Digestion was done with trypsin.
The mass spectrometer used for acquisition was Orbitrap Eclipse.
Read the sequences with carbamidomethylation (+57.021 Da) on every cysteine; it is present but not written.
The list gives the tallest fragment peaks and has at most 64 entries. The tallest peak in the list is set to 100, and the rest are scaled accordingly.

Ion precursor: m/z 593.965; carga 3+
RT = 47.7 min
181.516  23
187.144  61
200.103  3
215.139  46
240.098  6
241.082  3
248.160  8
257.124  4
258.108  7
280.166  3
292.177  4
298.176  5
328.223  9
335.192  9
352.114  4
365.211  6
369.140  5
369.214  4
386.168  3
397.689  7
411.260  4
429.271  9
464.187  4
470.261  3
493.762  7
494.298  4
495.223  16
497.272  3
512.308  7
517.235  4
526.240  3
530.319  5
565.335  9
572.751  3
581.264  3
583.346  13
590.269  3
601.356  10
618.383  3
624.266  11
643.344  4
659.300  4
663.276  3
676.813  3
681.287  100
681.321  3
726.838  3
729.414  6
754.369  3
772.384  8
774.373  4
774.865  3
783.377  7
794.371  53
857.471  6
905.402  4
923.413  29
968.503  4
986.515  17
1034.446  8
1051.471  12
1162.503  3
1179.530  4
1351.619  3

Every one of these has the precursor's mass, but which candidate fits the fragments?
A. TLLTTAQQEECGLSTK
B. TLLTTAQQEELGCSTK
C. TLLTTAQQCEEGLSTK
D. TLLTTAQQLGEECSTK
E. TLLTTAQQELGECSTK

E = TLLTTAQQELGECSTK. The number of matched b and y ions is 20 for A, 21 for B, 17 for C, 19 for D and 23 for E.

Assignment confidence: almost certain
Annotation: 187.144 = a2, 200.103 = internal AQ, 215.139 = b2, 240.098 = internal QE-H2O, 248.160 = y2, 257.124 = internal QQ, 258.108 = internal QE, 328.223 = b3, 335.192 = y3, 386.168 = internal QQE, 397.689 = y7^2, 411.260 = b4-H2O, 429.271 = b4, 495.223 = y4, 512.308 = b5-H2O, 517.235 = y9-H2O^2, 526.240 = y9^2, 530.319 = b5, 581.264 = y10-H2O^2, 583.346 = b6-H2O, 590.269 = y10^2, 601.356 = b6, 624.266 = y5, 663.276 = y6-H2O, 681.287 = y6, 726.838 = y13^2, 729.414 = b7, 774.373 = y14-H2O^2, 774.865 = y14-NH3^2, 783.377 = y14^2, 794.371 = y7, 857.471 = b8, 905.402 = y8-H2O, 923.413 = y8, 968.503 = b9-H2O, 986.515 = b9, 1034.446 = y9-NH3, 1051.471 = y9, 1162.503 = y10-NH3, 1179.530 = y10, 1351.619 = y12